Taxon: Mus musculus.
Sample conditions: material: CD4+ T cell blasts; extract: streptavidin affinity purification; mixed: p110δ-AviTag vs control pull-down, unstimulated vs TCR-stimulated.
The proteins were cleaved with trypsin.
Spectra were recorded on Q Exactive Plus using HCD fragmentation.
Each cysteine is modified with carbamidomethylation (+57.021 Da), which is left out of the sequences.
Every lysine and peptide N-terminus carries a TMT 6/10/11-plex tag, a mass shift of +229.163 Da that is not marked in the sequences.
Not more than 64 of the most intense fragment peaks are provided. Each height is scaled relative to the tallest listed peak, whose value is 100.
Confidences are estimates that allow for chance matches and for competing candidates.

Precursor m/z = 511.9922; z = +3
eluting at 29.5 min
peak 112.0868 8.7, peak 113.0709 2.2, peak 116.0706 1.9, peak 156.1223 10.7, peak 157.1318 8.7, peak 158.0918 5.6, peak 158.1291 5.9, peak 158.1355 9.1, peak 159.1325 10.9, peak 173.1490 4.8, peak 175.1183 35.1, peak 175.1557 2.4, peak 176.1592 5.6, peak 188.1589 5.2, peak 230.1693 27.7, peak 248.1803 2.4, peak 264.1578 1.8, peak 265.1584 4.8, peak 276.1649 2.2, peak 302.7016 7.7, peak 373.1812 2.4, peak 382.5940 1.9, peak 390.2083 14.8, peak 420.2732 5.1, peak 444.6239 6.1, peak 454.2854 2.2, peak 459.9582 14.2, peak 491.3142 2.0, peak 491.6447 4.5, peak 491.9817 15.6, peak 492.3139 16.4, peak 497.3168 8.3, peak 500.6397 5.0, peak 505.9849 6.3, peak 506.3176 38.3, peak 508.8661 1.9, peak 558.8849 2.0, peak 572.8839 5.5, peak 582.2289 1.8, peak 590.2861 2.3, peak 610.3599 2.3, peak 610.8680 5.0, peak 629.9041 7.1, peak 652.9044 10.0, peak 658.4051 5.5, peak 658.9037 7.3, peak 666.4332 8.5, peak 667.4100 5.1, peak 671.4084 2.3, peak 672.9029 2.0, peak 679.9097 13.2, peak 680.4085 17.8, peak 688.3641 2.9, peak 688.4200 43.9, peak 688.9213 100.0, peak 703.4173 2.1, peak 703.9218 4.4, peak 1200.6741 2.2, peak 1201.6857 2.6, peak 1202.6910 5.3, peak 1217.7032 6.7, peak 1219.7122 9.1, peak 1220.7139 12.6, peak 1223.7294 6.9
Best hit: KKAENTR
Match probability: 0.90
Alternatives: none in contention
Chemical formula: C58[13C]12H123N16[15N]3O18
Calculated mass: 1532.9607 Da
Share of listed intensity explained: 26%
Source protein: Calcyclin-binding protein (Cacybp, Q9CXW3)
Protein positions: 157-163
Observed mass: 1532.955 Da
Residues the ladder does not order: K1-K2, A3-E4
Matched peaks:
506.3176  precursor-NH3 3+
175.1183  y1
230.1693  intact tag
390.2083  y3
112.0868  imm. R-NH3
629.9041  b5 2+
505.9849  precursor-H2O 3+
158.0918  y1-NH3
572.8839  b4 2+
373.1812  y3-NH3
590.2861  y5
276.1649  y2